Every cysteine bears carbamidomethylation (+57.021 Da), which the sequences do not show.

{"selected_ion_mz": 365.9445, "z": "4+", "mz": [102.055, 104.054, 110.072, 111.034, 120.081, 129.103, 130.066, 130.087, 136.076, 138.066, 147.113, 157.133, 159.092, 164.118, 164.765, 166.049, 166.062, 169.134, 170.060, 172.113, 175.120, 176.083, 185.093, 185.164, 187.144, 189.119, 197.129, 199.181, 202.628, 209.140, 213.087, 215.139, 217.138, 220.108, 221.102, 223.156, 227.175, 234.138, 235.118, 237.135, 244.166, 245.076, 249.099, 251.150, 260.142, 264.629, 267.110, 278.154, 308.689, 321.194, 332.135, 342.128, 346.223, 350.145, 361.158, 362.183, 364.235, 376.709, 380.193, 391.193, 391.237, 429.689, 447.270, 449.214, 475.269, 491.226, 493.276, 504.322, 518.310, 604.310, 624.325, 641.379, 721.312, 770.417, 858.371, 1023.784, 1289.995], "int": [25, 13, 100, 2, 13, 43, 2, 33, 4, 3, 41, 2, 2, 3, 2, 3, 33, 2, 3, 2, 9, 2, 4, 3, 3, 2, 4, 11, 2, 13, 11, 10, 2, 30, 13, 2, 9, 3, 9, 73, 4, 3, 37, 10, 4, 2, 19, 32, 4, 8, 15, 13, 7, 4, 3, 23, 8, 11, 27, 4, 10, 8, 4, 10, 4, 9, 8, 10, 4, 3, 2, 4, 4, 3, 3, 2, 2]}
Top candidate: VHPDEIEHLIMK
Estimated confidence: 0.99
Runners-up: none in contention
Error: -0.3 ppm
Backbone bonds with an ion: 8 of 11
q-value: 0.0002
Protein: Proteasome regulatory particle subunit (rpn-9, Q7S4V3)
Residues: 307-318
Observed mass: 1459.749 Da
Order not fixed by the main ion series: V1-H2, P3-D4, E5-I6
Labelled peaks: 110.072 = Imm-H | 237.135 = b2 | 129.103 = y1-18 | 147.113 = y1 | 249.099 = internal-EH-18 | 130.087 = y1-17 | 278.154 = y2 | 380.193 = internal-IEH | 102.055 = Imm-E | 362.183 = internal-IEH-18 | 267.110 = internal-EH | 342.128 = internal-PDE | 104.054 = Imm-M | 209.140 = a2 | 199.181 = internal-LI-28 | 213.087 = internal-PD | 376.709 = y6-18^2 | 251.150 = internal-HL | 391.237 = y3 | 504.322 = y4 | 449.214 = b4 | 235.118 = internal-HP | 227.175 = internal-LI | 321.194 = y5^2 | 364.235 = internal-HLI | 493.276 = internal-IEHL | 350.145 = internal-HPD | 721.312 = internal-PDEIEH | 185.093 = internal-PD-28 | 641.379 = y5 | 260.142 = y2-18 | 245.076 = internal-DE | 604.310 = y10-17^2 | 770.417 = y6 | 223.156 = internal-HL-28

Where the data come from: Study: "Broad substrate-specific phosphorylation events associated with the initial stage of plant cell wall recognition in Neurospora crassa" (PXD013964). The sample originates from Neurospora crassa. Conditions of this sample: strain: FGSC 2489; genotype: wild type; medium: Vogel's salts, pre-grown on 2% sucrose; treatment: D-galacturonic acid + L-rhamnose; dose: 1 mM each; time: 2 minute. Enzyme: trypsin. The mass spectrometer used for acquisition was Q Exactive.